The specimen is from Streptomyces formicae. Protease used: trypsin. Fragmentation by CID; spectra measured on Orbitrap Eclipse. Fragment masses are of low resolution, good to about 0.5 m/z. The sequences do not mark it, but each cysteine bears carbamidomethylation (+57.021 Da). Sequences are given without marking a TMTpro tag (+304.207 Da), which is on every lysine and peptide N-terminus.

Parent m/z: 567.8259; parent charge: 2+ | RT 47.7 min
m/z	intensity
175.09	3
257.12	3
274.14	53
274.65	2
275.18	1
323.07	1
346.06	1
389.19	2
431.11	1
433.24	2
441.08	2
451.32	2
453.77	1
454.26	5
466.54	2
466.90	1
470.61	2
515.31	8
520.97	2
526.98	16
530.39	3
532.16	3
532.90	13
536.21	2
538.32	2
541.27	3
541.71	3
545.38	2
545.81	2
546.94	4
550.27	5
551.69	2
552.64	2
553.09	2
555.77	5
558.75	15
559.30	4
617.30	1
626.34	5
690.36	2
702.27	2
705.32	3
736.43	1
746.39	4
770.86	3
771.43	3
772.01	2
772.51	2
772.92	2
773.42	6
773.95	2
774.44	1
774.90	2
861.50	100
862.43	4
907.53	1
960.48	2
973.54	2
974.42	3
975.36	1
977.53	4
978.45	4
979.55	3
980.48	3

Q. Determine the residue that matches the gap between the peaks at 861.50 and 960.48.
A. Gap 98.98: valine (V), residue mass 99.07.

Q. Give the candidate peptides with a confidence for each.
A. QALEDVR
Confidence: 0.95

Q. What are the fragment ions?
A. 861.50 [b(5)], 274.14 [y(2)], 558.75 [prec-H2O 2+], 746.39 [b(4)], 862.43 [b(5) isotope], 257.12 [y(2)-NH3], 175.09 [y(1)], 960.48 [b(6)], 433.24 [b(1)], 389.19 [y(3)]